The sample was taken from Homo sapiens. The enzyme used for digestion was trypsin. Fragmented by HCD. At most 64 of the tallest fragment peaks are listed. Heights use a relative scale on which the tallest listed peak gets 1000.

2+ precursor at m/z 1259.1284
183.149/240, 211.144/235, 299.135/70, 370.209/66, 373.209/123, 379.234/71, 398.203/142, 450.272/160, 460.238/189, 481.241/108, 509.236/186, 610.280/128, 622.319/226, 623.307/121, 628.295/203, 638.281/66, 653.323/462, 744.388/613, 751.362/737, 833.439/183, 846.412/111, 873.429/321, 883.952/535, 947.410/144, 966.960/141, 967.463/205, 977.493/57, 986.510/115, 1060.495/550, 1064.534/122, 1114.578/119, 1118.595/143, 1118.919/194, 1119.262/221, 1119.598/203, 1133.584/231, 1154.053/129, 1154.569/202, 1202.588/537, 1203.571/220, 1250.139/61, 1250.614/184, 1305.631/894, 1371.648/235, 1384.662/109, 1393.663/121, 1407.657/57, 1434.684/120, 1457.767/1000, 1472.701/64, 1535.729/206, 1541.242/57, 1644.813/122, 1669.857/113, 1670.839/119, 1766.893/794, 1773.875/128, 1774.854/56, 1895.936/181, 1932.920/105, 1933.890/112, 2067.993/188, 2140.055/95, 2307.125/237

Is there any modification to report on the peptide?
Negative.

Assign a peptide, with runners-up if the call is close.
{"LPPAAGDEPPDPNLFIEPITEER": 0.99}

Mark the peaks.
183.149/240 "a2", 211.144/235 "b2", 299.135/70 "none", 370.209/66 "none", 373.209/123 "none", 379.234/71 "b4", 398.203/142 "none", 450.272/160 "b5", 460.238/189 "none", 481.241/108 "none", 509.236/186 "internal-PPAAGD", 610.280/128 "none", 622.319/226 "b7", 623.307/121 "none", 628.295/203 "none", 638.281/66 "none", 653.323/462 "none", 744.388/613 "y6", 751.362/737 "b8", 833.439/183 "none", 846.412/111 "none", 873.429/321 "y7", 883.952/535 "y15²⁺", 947.410/144 "none", 966.960/141 "none", 967.463/205 "none", 977.493/57 "none", 986.510/115 "y8", 1060.495/550 "b11", 1064.534/122 "none", 1114.578/119 "none", 1118.595/143 "none", 1118.919/194 "none", 1119.262/221 "none", 1119.598/203 "none", 1133.584/231 "y9", 1154.053/129 "y21²⁺", 1154.569/202 "none", 1202.588/537 "y22²⁺", 1203.571/220 "none", 1250.139/61 "precursor-H2O²⁺", 1250.614/184 "precursor-NH3²⁺", 1305.631/894 "none", 1371.648/235 "none", 1384.662/109 "b14", 1393.663/121 "none", 1407.657/57 "none", 1434.684/120 "none", 1457.767/1000 "y12", 1472.701/64 "none", 1535.729/206 "none", 1541.242/57 "none", 1644.813/122 "b16", 1669.857/113 "y14", 1670.839/119 "none", 1766.893/794 "y15", 1773.875/128 "b17", 1774.854/56 "none", 1895.936/181 "y16", 1932.920/105 "none", 1933.890/112 "none", 2067.993/188 "y18", 2140.055/95 "none", 2307.125/237 "y21"

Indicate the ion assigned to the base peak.
The annotation at m/z 1457.767 is y12, which stands for the last 12 residues (PNLFIEPITEER), charge 1+.